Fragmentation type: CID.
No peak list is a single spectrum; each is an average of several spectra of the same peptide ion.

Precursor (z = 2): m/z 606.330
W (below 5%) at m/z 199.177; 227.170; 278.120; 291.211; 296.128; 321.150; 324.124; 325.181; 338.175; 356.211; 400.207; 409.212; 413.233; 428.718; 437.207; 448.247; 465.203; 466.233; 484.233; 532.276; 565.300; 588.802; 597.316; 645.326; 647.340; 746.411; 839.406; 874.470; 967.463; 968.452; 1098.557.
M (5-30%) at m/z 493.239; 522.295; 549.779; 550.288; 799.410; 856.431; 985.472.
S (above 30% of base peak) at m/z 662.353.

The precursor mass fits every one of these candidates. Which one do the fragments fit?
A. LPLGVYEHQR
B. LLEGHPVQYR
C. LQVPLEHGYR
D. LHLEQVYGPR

Answer: B

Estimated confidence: 0.99
Interpreted peaks:
662.353 → y5
985.472 → y8
550.288 → b5
522.295 → a5
856.431 → y7
549.779 → y9 2+
493.239 → y8 2+
799.410 → y6
400.207 → y6 2+
565.300 → y4
428.718 → y7 2+
645.326 → y5-NH3
324.124 → int EGH
466.233 → y3
437.207 → int LEGH
1098.557 → y9
484.233 → y8-H2O 2+
968.452 → y8-NH3
597.316 → p-H2O 2+
967.463 → y8-H2O
874.470 → b8
227.170 → b2
338.175 → y2
746.411 → b7
199.177 → a2
647.340 → b6
413.233 → b4
356.211 → b3
532.276 → b5-H2O
839.406 → y7-NH3
321.150 → y2-NH3
325.181 → int PVQ